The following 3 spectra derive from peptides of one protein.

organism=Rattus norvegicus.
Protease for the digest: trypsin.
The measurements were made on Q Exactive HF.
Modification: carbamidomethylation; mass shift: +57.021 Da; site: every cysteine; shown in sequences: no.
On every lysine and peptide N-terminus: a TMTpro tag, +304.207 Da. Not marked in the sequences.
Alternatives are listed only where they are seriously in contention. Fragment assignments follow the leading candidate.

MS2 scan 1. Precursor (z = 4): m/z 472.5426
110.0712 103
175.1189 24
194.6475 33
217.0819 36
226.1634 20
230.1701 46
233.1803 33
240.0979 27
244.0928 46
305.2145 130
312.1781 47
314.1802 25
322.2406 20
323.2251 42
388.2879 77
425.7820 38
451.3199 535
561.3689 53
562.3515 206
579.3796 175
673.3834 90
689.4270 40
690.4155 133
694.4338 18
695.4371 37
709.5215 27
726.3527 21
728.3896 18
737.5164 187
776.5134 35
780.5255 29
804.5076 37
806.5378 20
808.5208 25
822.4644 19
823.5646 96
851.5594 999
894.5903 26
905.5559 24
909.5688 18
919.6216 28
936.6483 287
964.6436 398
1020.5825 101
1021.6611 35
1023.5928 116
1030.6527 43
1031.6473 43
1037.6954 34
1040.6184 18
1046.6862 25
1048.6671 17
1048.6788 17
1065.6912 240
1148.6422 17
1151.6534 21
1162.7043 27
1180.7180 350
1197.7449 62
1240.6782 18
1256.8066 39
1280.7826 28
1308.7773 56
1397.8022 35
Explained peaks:
217.0819,int. TD
226.1634,y1²⁺
244.0928,int. DQ
305.2145,cleaved tag
451.3199,y1
561.3689,y2-H2O
562.3515,y2-NH3
579.3796,y2
689.4270,y3-H2O
690.4155,y3-NH3
709.5215,a1
737.5164,b1
822.4644,y4
823.5646,a2
851.5594,b2
936.6483,a3
964.6436,b3
1037.6954,a4
1048.6671,b4-NH3
1065.6912,b4
1162.7043,b5-H2O
1180.7180,b5
1280.7826,a6
1308.7773,b6
Leading candidate: KNITDQQK
Confidence in the match: 0.99

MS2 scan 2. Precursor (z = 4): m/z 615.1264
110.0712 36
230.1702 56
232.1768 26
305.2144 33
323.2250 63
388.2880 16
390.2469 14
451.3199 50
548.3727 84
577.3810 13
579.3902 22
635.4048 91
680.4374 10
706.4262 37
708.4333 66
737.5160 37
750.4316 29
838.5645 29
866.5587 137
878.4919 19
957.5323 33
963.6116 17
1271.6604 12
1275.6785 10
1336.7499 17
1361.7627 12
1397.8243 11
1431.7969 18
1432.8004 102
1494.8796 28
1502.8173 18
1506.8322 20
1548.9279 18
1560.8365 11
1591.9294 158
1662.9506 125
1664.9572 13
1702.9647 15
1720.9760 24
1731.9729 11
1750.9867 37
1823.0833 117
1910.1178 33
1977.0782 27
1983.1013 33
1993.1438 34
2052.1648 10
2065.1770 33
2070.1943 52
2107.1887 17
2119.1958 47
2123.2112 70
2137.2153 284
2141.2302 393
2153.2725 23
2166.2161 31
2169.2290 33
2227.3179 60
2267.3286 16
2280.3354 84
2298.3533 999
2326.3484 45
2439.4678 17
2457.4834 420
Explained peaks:
305.2144,cleaved tag
451.3199,y1
548.3727,y2
635.4048,y3
737.5160,b1
750.4316,y4
838.5645,a2
866.5587,b2
878.4919,y5
963.6116,b3
1397.8243,y7
1494.8796,y8
1591.9294,y9
1702.9647,y10-H2O
1720.9760,y10
1823.0833,b8
1910.1178,b9
2457.4834,precursor
Leading candidate: KEPPSKQDSPK
Confidence in the match: 0.99

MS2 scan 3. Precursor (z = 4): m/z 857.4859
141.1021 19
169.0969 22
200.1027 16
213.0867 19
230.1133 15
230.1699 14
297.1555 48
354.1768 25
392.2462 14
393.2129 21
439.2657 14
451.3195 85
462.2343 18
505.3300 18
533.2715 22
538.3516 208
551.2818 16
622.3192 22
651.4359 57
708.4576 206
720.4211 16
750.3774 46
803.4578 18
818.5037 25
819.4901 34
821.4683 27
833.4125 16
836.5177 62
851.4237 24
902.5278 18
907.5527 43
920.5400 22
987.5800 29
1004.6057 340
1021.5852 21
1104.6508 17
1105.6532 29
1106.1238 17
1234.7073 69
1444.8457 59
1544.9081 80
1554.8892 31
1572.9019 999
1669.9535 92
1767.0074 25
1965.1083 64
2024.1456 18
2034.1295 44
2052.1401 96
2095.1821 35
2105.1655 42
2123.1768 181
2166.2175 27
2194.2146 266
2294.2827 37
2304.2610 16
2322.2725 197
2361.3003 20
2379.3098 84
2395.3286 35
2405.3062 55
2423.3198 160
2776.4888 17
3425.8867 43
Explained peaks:
141.1021,int. PA-CO
169.0969,int. PA
200.1027,int. AQ
230.1133,int. QT
297.1555,int. PAQ
354.1768,int. PAQG
392.2462,b1
393.2129,int. PPPT
451.3195,y1
505.3300,b2
538.3516,y2
551.2818,int. PPPTSA
651.4359,y3
708.4576,y4
720.4211,b4
803.4578,b5-H2O
818.5037,y5-H2O
819.4901,y5-NH3
821.4683,b5
836.5177,y5
902.5278,b6-H2O
907.5527,y6
920.5400,b6
987.5800,y7-NH3
1004.6057,y7
1021.5852,b7
1105.6532,y8
1234.7073,b9
1444.8457,b11
1544.9081,a12
1554.8892,b12-H2O
1572.9019,b12
1669.9535,b13
1767.0074,b14
1965.1083,b16
2024.1456,a17
2034.1295,b17-H2O
2052.1401,b17
2095.1821,a18
2105.1655,b18-H2O
2123.1768,b18
2166.2175,a19
2194.2146,b19
2294.2827,a20
2304.2610,b20-H2O
2322.2725,b20
2395.3286,a21
2405.3062,b21-H2O
2423.3198,b21
2776.4888,b25
Leading candidate: SISQTVTGRPLQPPPTSAAQTPAQGLSK
Confidence in the match: 0.99

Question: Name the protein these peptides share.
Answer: Protein piccolo (Pclo, Q9JKS6).